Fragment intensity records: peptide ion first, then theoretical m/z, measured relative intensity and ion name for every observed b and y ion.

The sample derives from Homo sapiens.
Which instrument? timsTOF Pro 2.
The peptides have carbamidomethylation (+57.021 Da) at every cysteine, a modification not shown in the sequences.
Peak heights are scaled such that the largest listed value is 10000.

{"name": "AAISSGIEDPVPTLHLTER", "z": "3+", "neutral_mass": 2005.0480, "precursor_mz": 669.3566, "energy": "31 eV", "productMz": [343.198, 483.772, 487.251, 518.293, 581.833, 600.335, 639.346, 655.352, 703.867, 729.378, 760.409, 768.436, 788.920, 832.436, 844.405, 875.952, 932.494, 966.537, 1162.658], "I": [8921, 10000, 8579, 5864, 7803, 3665, 8965, 4268, 8921, 3621, 4438, 2112, 7974, 4138, 5088, 9614, 5171, 7412, 2544], "ann": ["b4", "y8(2+)", "b6", "y4", "y10(2+)", "b7", "y11(2+)", "y5", "y12(2+)", "b8", "y13(2+)", "y6", "y14(2+)", "y15(2+)", "b9", "y16(2+)", "y17(2+)", "y8", "y10"]}

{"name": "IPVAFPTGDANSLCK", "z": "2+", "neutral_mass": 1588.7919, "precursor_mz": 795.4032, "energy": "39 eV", "productMz": [381.250, 507.260, 528.318, 621.302, 965.436, 1062.488, 1209.557, 1280.594, 1283.663], "I": [8579, 5601, 10000, 3022, 1333, 6533, 6133, 2844, 7109], "ann": ["b4", "y4", "b5", "y5", "y9", "y10", "y11", "y12", "b13"]}

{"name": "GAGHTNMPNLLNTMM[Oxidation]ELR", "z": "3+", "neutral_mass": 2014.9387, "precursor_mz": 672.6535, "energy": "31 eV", "productMz": [440.690, 455.710, 497.232, 564.281, 669.277, 695.321, 796.369, 880.373, 910.412, 944.447, 993.457, 1023.496], "I": [7168, 10000, 9941, 3916, 4097, 5845, 8013, 6206, 7773, 3735, 4338, 3433], "ann": ["b9(2+)", "y7(2+)", "b10(2+)", "y4", "b7", "y5", "y6", "b9", "y7", "y16(2+)", "b10", "y8"]}

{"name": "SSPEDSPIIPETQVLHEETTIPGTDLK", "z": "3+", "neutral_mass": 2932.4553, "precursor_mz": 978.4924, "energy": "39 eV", "productMz": [260.197, 516.194, 603.226, 630.346, 670.838, 776.914, 926.447, 1004.515, 1061.057, 1074.568, 1166.126, 1209.642, 1267.155, 1380.203, 1394.182], "I": [5806, 8979, 6665, 3494, 753, 6719, 7256, 10000, 1183, 1183, 8281, 6343, 3872, 3926, 7417], "ann": ["y2", "b5", "b6", "y6", "y12(2+)", "y14(2+)", "b9", "y18(2+)", "y19(2+)", "y10", "y21(2+)", "y22(2+)", "y23(2+)", "y25(2+)", "b26(2+)"]}

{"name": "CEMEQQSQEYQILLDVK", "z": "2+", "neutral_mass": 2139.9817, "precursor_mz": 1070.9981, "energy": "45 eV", "productMz": [246.181, 361.208, 421.121, 474.292, 550.164, 587.376, 678.222, 700.460, 806.281, 828.519, 991.582, 1120.625, 1248.683, 1463.774], "I": [8501, 6528, 4851, 9102, 6948, 10000, 6885, 9224, 7847, 7124, 6465, 4670, 1616, 7246], "ann": ["y2", "y3", "b3", "y4", "b4", "y5", "b5", "y6", "b6", "y7", "y8", "y9", "y10", "y12"]}

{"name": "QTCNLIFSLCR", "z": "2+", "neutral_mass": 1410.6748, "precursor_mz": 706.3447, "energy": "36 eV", "productMz": [335.150, 390.144, 448.234, 504.187, 535.266, 617.271, 682.334, 730.355, 795.418, 908.502, 1022.545, 1182.576], "I": [10000, 7817, 7334, 4934, 4060, 2271, 10000, 6636, 9824, 9565, 3711, 6333], "ann": ["y2", "b3", "y3", "b4", "y4", "b5", "y5", "b6", "y6", "y7", "y8", "y9"]}

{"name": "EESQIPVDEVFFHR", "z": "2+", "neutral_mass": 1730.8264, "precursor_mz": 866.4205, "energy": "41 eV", "productMz": [346.124, 459.246, 474.183, 587.267, 606.315, 684.320, 705.383, 834.426, 898.415, 949.453, 1145.574], "I": [2437, 5503, 6553, 4707, 4790, 7393, 10000, 3950, 4243, 3782, 5547], "ann": ["b3", "y3", "b4", "b5", "y4", "b6", "y5", "y6", "b8", "y7", "y9"]}

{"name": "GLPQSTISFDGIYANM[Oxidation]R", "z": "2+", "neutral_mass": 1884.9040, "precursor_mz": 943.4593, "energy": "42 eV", "productMz": [483.256, 584.304, 670.298, 697.388, 783.382, 784.420, 840.403, 955.430, 1046.515, 1102.499, 1189.531, 1216.621, 1302.615], "I": [1207, 4871, 5347, 4741, 3665, 8105, 10000, 6553, 5303, 5386, 4871, 3535, 3750], "ann": ["b5", "b6", "y5", "b7", "y6", "b8", "y7", "y8", "b10", "y9", "y10", "b12", "y11"]}

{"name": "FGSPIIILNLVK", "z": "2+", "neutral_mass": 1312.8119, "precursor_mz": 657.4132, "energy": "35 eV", "productMz": [205.097, 359.265, 389.182, 473.308, 502.266, 586.392, 699.476, 812.560, 1109.729, 1166.751], "I": [10000, 8618, 6792, 8237, 5786, 8555, 6226, 6602, 3899, 8237], "ann": ["b2", "y3", "b4", "y4", "b5", "y5", "y6", "y7", "y10", "y11"]}

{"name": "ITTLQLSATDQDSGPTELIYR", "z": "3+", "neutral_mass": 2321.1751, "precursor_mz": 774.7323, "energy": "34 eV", "productMz": [338.182, 429.271, 446.250, 451.266, 474.761, 557.329, 564.350, 670.413, 693.393, 757.445, 783.376, 826.892, 828.483, 883.434, 891.493, 947.463, 948.515, 1035.547, 1150.574], "I": [7417, 4592, 10000, 5884, 5835, 3445, 5596, 5073, 7988, 5791, 6987, 6890, 6172, 6221, 6602, 6987, 4067, 6411, 3254], "ann": ["y2", "b4", "y7(2+)", "y3", "y8(2+)", "b5", "y4", "b6", "y5", "b7", "y14(2+)", "y15(2+)", "b8", "y16(2+)", "y7", "y17(2+)", "y8", "y9", "y10"]}

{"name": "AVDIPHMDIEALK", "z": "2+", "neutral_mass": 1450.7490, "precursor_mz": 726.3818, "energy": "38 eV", "productMz": [260.197, 286.140, 399.224, 573.361, 688.388, 819.428, 956.487, 1053.540, 1192.567, 1305.651], "I": [8281, 5415, 7446, 4426, 10000, 8960, 4792, 8960, 2448, 5054], "ann": ["y2", "b3", "b4", "y5", "y6", "y7", "y8", "y9", "b11", "b12"]}